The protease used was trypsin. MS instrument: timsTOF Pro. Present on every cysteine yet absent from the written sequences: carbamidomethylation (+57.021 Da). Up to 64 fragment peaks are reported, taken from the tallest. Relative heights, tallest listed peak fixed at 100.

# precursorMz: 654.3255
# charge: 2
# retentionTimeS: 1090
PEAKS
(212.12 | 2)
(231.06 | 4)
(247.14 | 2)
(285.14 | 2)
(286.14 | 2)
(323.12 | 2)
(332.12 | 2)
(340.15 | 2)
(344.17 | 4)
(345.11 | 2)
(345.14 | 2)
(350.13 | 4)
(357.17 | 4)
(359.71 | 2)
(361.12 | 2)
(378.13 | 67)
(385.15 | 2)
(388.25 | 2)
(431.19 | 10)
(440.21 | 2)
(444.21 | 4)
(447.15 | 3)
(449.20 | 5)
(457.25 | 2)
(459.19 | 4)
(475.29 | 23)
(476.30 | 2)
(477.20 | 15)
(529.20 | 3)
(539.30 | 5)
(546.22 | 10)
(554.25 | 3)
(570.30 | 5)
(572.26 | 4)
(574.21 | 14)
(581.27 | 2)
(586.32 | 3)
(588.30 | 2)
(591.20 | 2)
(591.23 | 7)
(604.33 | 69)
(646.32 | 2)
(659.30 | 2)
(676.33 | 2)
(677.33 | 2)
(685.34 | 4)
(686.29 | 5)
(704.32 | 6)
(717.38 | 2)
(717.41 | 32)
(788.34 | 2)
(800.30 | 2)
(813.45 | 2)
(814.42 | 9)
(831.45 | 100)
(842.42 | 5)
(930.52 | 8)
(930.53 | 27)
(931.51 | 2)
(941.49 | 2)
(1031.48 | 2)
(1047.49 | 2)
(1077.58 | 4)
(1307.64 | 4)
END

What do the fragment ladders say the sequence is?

Precursor: m/z 654.3255; charge: 2+; neutral mass: 1306.636 Da.

y ladder as read from the C-terminus, with water plus a proton (19.018) as the base:
y? 388.25: +369.23 = residues left unassigned
y? 475.29: +87.04 = S
y? 604.33: +129.04 = E
y? 717.41: +113.08 = L/I
y? 831.45: +114.04 = N
y? 930.53: +99.08 = V
Beyond the last y ion, up to the whole peptide (MH+): 377.11 = residues left unassigned

With a proton (1.007) as the starting point, the b ladder from the N-terminus reads:
b2 231.06: +230.05 = a gap consistent with D + D
b3 378.13: +147.07 = F
b4 477.20: +99.07 = V
b5 591.23: +114.03 = N
b6 704.32: +113.09 = L/I

These steps get as far as [gap 230.05]FVNLES[gap 369.23], leaving the gaps open. Any L could be I.

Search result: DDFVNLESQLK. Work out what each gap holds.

The gap of 230.05 is DD, calculated 230.054.
The gap of 369.23 is QLK, calculated 369.238.
Total: 1306.640 Da calculated, 1306.636 Da from the precursor.

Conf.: 99%
Matched peaks: {"y7": 831.45, "y5": 604.33, "b3": 378.13, "y6": 717.41, "y8": 930.53, "y4": 475.29, "b4": 477.20, "b5-NH3": 574.21, "y7-NH3": 814.42, "b5": 591.23, "b6": 704.32, "y9++": 539.30, "a4": 449.20, "NLE internal": 357.17, "a3": 350.13, "y9": 1077.58, "precursor": 1307.64, "b2": 231.06, "b4-H2O": 459.19, "NLES internal": 444.21, "y5-H2O": 586.32, "y10-NH3++": 588.30, "y7-H2O": 813.45, "y3": 388.25, "ESQ internal": 345.14, "y8-NH3++": 457.25, "a6": 676.33}